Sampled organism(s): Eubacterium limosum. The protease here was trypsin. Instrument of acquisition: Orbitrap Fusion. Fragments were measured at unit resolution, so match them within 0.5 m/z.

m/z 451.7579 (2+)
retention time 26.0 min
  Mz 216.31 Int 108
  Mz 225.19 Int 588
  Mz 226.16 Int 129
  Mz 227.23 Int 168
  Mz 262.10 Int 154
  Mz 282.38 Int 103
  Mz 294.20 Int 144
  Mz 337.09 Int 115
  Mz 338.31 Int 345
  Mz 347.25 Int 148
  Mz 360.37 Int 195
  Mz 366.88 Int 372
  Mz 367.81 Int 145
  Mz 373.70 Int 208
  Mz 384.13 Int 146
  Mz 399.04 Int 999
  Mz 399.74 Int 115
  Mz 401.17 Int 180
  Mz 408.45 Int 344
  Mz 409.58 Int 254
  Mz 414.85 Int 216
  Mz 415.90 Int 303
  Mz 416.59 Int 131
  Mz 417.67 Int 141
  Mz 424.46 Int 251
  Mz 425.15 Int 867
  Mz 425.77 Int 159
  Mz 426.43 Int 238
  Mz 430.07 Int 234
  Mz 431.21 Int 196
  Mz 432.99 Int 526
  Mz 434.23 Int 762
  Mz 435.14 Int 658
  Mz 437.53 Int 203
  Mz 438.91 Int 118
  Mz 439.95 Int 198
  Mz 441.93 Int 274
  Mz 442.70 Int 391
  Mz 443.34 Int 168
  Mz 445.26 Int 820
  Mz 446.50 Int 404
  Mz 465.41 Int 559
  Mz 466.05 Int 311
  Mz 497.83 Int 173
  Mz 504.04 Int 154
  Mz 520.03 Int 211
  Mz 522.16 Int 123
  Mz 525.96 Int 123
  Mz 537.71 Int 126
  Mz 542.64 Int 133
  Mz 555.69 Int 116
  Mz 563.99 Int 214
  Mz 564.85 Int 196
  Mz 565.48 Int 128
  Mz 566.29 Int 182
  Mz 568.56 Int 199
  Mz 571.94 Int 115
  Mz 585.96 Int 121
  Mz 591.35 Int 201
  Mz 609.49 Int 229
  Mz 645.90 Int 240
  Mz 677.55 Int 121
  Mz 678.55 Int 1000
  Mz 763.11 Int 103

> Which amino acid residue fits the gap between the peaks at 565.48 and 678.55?
Observed difference: 113.07. Matching residue: leucine or isoleucine (L/I). Residue mass: 113.08.

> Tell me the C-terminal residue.
Lysine, K.

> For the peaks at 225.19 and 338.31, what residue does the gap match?
Subtraction gives 113.12, which matches the residue mass of leucine or isoleucine (L/I) (113.08).

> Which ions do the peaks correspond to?
* 225.19 = b2
* 294.20 = y2
* 338.31 = b3
* 408.45 = y7++
* 442.70 = prec-H2O++
* 565.48 = y5
* 609.49 = b6
* 678.55 = y6

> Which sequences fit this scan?
SHLSALFK
Estimated confidence: 95%

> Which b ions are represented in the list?
b2, b3 and b6.

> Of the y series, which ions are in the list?
y2, y5, y6 and y7.

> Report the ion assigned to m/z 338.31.
That peak, m/z 338.31, is b3: the first 3 residues (SHL), charge 1+.

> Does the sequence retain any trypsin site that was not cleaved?
No missed sites.